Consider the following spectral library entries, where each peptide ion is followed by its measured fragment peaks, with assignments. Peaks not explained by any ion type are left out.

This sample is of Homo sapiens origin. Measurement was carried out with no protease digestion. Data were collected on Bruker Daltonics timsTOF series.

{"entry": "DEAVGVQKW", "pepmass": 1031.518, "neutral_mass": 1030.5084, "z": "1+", "peaks": [[285.1530, 14, "int GVQ"], [316.1120, 19, "b3"], [333.1900, 11, "y2"], [356.2210, 16, "int VQK"], [415.1790, 27, "b4"], [461.2480, 27, "y3"], [472.2010, 52, "b5"], [571.2690, 100, "b6"], [716.4100, 44, "y6"], [827.4200, 49, "b8"], [916.4800, 15, "y8"], [1014.4870, 46, "precursor-17"]]}
Probability correct: 99%

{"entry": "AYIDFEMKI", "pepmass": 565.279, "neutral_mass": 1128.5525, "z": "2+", "peaks": [[235.1030, 5, "b2"], [391.2320, 10, "y3"], [392.1470, 18, "int DFE"], [408.1550, 5, "int FEM"], [463.2090, 3, "b4"], [505.2300, 10, "int IDFE"], [520.2770, 9, "y4"], [523.1810, 11, "int DFEM"], [667.3460, 19, "y5"], [721.3150, 4, "b6-18"], [739.3300, 4, "b6"], [764.3620, 12, "y6-18"], [782.3690, 89, "y6"], [895.4540, 100, "y7"], [1058.5179, 8, "y8"]]}
Probability correct: 99%

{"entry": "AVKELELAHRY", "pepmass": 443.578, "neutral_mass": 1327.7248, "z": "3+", "peaks": [[338.1790, 12, "y2"], [394.7080, 3, "y6^2"], [475.2360, 39, "y3"], [500.2690, 12, "int KELE"], [541.3300, 10, "b5"], [546.2730, 64, "y4"], [571.3060, 8, "y9-17^2"], [659.3560, 62, "y5"], [670.3720, 19, "b6"], [783.4550, 4, "b7"], [788.4020, 43, "y6"], [883.4780, 6, "y7-18"], [901.4820, 53, "y7"], [1012.5090, 24, "y8-18"], [1030.5291, 39, "y8"], [1158.6169, 100, "y9"], [1328.7230, 15, "precursor"]]}
Probability correct: 99%

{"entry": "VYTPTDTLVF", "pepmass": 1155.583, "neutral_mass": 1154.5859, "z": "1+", "peaks": [[364.1780, 8, "b3"], [415.1780, 24, "int TPTD"], [461.2400, 6, "b4"], [528.2580, 39, "int PTDTL"], [562.2800, 11, "b5"], [627.3300, 81, "int PTDTLV"], [659.2980, 12, "b6-18"], [677.3170, 7, "b6"], [760.3450, 19, "b7-18"], [774.3960, 9, "y7-18"], [778.3550, 45, "b7"], [792.4080, 98, "y7"], [863.4490, 12, "a8"], [873.4280, 100, "b8-18"], [891.4430, 93, "b8"], [893.4570, 25, "y8"], [962.5170, 17, "a9"], [972.4940, 33, "b9-18"], [990.5110, 68, "b9"], [1137.5930, 10, "precursor-18"]]}
Probability correct: 99%

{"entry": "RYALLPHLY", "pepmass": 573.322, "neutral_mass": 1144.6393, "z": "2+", "peaks": [[235.1150, 2, "int PH"], [391.2060, 2, "b3"], [432.2220, 4, "y3"], [476.2940, 3, "a4"], [487.2600, 2, "b4-17"], [504.2870, 22, "b4"], [529.2730, 10, "y4"], [589.3760, 15, "a5"], [600.3440, 3, "b5-17"], [617.3710, 100, "b5"], [714.4200, 20, "b6"], [823.4900, 23, "a7"], [834.4590, 2, "b7-17"], [851.4840, 48, "b7"], [964.5640, 10, "b8"], [1145.6420, 45, "precursor"]]}
Probability correct: 99%